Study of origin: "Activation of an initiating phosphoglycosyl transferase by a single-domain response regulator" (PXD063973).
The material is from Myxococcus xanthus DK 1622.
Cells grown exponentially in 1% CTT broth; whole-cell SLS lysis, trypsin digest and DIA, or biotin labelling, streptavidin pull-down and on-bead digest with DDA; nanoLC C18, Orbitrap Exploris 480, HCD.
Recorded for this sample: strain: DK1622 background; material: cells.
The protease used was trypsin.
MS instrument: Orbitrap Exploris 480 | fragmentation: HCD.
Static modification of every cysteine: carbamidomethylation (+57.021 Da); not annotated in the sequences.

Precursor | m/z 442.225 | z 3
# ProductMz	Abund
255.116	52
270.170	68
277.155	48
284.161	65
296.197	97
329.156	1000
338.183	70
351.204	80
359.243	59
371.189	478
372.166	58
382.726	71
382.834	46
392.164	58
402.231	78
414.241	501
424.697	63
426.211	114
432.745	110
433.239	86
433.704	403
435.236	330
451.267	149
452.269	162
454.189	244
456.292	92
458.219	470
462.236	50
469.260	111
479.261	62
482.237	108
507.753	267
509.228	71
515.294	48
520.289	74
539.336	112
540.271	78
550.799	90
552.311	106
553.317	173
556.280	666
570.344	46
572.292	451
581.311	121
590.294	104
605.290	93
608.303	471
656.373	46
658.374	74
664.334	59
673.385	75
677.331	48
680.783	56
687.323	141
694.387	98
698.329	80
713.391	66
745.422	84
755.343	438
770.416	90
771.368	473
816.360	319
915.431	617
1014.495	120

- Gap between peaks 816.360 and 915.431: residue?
  Spacing 99.071 -> valine (V), residue mass 99.068.

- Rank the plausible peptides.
  NVPVVEDHPYR
P(correct): 99%

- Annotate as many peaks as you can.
  556.28 [y9²⁺] | 915.43 [y7] | 371.19 [y9³⁺] | 458.22 [y7²⁺] | 572.29 [y4] | 435.24 [y3] | 816.36 [y6] | 507.75 [y8²⁺] | 687.32 [y5] | 1014.50 [y8] | 296.20 [internal VPV] | 338.18 [y2]